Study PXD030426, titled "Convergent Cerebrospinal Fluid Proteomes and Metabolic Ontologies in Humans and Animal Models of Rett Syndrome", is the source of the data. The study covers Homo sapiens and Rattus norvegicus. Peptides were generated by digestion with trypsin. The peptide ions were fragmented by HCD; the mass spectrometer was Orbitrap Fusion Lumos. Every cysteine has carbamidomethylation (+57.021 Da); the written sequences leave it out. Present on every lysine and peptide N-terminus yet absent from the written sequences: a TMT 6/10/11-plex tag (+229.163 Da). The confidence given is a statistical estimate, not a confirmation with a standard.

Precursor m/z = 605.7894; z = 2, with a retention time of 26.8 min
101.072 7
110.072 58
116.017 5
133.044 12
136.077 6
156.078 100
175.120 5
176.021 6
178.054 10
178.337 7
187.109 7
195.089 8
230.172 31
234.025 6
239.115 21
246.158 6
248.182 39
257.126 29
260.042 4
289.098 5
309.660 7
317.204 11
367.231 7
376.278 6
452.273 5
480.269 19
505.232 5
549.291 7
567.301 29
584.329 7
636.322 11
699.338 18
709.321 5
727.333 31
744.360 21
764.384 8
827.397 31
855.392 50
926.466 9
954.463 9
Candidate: SYSCQVTH
Estimated probability: 0.99
Alternative assignments: n/a
Modified residues: only the fixed ones
Theoretical neutral mass: 1209.5651 Da
Explained intensity: 74%
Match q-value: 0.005
Observed mass: 1209.564 Da
Cleavage: one end was not made by the enzyme
Interpreted peaks: 156.078 = y1, 110.072 = immonium H, 855.392 = b5, 230.172 = tag ion, 727.333 = b4, 827.397 = a5, 257.126 = y2, 567.301 = b3, 239.115 = y2-H2O, 480.269 = b2, 699.338 = a4, 133.044 = immonium C(cam), 317.204 = b1, 926.466 = a6, 954.463 = b6, 549.291 = b3-H2O, 101.072 = immonium Q, 136.077 = immonium Y, 289.098 = int. CQ, 709.321 = b4-H2O, 452.273 = a2